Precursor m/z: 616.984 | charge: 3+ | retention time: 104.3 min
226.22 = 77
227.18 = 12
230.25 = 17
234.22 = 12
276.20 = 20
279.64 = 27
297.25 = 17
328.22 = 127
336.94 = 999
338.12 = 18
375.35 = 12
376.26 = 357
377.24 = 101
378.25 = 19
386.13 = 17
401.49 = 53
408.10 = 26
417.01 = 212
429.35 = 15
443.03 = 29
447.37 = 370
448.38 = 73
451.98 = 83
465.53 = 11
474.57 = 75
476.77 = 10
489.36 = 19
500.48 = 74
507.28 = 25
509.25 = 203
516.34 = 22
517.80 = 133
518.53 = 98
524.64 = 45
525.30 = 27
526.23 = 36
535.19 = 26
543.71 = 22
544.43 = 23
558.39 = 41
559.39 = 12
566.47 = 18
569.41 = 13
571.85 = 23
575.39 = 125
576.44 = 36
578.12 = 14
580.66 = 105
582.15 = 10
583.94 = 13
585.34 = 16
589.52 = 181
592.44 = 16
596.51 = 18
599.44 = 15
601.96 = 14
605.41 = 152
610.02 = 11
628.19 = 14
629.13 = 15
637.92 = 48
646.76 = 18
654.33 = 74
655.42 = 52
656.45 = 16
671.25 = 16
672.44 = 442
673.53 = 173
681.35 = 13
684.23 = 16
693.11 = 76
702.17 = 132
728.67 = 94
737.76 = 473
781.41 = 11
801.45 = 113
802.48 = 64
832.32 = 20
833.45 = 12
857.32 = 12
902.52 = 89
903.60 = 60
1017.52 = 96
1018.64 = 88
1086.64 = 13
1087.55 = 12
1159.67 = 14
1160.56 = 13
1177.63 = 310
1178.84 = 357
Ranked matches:
1. (tmt)-YNFFTDC(cam)PQAK(tmt) (very high)
PTMs: a TMT 6/10/11-plex tag on the N-terminus, carbamidomethylation on C7 and a TMT 6/10/11-plex tag on K11
Chemical formula: C79[13C]8H127N17[15N]2O23S
Share of listed intensity explained: 69%
Cleavages seen: 9 of 10
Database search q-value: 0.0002
Protein: T-complex protein 1 subunit eta (PAPYR_10108, A0ABQ8U6R9)
Protein positions: 336-346
Order not fixed by the main ion series: Y1-N2
Peaks accounted for:
y_4++ 336.94
y_1 376.26
y_1 isotope 377.24
y_5++ 417.01
y_2 447.37
y_2 isotope 448.38
b_5++ 451.98
y_6++ 474.57
b_2 507.28
b_6++ 509.25
y_3-NH3 558.39
y_3-NH3 isotope 559.39
y_3 575.39
y_3 isotope 576.44
b_7++ or y_8-H2O++ 589.52
b_8++ 637.92
b_3 654.33
y_4 672.44
y_4 isotope 673.53
b_9++ 702.17
y_10++ or b_10-H2O++ 728.67
b_10++ 737.76
b_4 801.45
b_4 isotope 802.48
b_5 902.52
b_5 isotope 903.60
b_6 1017.52
b_7 1177.63

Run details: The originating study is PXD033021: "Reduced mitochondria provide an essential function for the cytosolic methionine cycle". The sample was obtained from Paratrimastix pyriformis. Experimental condition: material: cells; tmt channels: differential centrifugation subcellular fractions (LOPIT). Proteins were cut into peptides with trypsin. Spectra were acquired by CID fragmentation; the instrument was Orbitrap Fusion. MS2 resolution: low (0.5 m/z tolerance).